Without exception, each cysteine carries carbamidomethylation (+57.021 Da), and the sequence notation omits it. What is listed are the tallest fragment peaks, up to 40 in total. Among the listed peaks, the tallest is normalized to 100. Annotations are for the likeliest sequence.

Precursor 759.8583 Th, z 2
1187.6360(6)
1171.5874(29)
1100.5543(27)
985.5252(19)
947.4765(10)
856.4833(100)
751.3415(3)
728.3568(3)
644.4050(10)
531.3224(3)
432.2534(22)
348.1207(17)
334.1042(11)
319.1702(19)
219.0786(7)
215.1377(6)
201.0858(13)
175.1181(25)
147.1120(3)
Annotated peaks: 175.1181 [y1+], 201.0858 [b2+], 219.0786 [M[Oxidation]A internal], 319.1702 [y3+], 334.1042 [M[Oxidation]AD internal], 348.1207 [b3+], 432.2534 [y4+], 531.3224 [y5+], 644.4050 [y6+], 751.3415 [precursor-NH3++], 856.4833 [y8+], 985.5252 [y9+], 1100.5543 [y10+], 1171.5874 [y11+]
Putative peptide: AEM[Oxidation]ADEPDLVIGSR (confident)
Mods: oxidation on M3
Elemental formula: C62H103N17O25S
Theoretical neutral mass: 1517.7032 Da
Mass error: -0.7 ppm
Bond coverage: 10 of 13
Residues the ladder does not order: A1-E2, P7-D8, G12-S13

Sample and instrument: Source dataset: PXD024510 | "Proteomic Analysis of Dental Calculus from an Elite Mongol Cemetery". The sample: organism: Homo sapiens; material: dental calculus (archaeological); extract: SP3 protein extraction, trypsin digest. The peptides result from digestion with trypsin. The instrument was Q Exactive.